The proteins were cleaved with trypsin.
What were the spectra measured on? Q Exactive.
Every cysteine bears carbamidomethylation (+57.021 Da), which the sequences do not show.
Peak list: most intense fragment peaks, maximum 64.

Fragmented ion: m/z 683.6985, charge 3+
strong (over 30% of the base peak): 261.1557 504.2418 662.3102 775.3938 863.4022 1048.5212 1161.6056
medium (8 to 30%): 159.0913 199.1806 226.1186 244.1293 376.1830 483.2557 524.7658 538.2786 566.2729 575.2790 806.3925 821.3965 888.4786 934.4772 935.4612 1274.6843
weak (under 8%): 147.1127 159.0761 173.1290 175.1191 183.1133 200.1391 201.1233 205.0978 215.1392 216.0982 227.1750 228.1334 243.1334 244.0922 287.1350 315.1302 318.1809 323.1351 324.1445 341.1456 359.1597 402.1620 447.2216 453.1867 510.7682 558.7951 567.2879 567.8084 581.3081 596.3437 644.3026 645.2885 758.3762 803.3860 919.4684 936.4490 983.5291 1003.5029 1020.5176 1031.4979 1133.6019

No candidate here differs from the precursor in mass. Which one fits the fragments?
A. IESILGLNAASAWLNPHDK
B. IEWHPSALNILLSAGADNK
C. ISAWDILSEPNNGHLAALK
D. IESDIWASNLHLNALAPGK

Candidate B. Number of matched b and y ions: 2 for A, 18 for B, 2 for C and 2 for D.

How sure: 99%
Peaks accounted for:
1048.5212,b9
662.3102,y7
775.3938,y8
1161.6056,b10
261.1557,y2
504.2418,y5
575.2790,y6
888.4786,y9
159.0913,W immonium
934.4772,b8
566.2729,b4
524.7658,b9++
821.3965,b7
376.1830,y3
199.1806,int IL-CO
1274.6843,b11
538.2786,a4
244.1293,y2-NH3
483.2557,int PSALN
227.1750,int IL
215.1392,a2
243.1334,b2
581.3081,b10++
200.1391,int LN-CO
596.3437,int PSALNI
447.2216,y4
228.1334,int LN
359.1597,y3-NH3
201.1233,int LS
324.1445,int WH
803.3860,b7-H2O
216.0982,int SAG
645.2885,y7-NH3
315.1302,int AGAD
244.0922,int GAD
644.3026,y7-H2O
147.1127,y1
159.0761,int SA
183.1133,int LS-H2O
1031.4979,b9-NH3
173.1290,int LS-CO
287.1350,int SAGA
453.1867,int EWH